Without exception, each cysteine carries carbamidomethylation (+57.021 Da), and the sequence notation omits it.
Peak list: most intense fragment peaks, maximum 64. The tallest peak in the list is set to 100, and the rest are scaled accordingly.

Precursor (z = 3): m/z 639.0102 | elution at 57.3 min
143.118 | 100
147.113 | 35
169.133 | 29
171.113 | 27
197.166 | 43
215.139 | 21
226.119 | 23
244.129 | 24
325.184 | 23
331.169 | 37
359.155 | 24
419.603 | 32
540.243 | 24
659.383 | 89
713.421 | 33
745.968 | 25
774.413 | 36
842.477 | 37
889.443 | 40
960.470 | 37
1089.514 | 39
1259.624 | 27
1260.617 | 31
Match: KILDSVGIEADDERLNK, probability 99%
Modified residues: none
Backbone bonds with an ion: 8 of 16
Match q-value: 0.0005
Precursor neutral mass: 1914.009 Da
Order not fixed by the main ion series: K1-V6, E13-N16
Fragment annotation:
143.118: int(GI-CO)
147.113: y1
169.133: b3-H2O^2
171.113: int(GI)
244.129: y2-NH3
359.155: int(DSVG)
659.383: y5
713.421: b7
774.413: y6
889.443: y7
960.470: y8
1089.514: y9
1259.624: y11
1260.617: y11 iso1

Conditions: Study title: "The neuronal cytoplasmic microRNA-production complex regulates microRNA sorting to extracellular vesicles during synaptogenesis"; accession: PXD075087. Sample source (organism): Rattus norvegicus. Proteins were proteolysed with trypsin. Mass spectrometer used: Q Exactive Plus.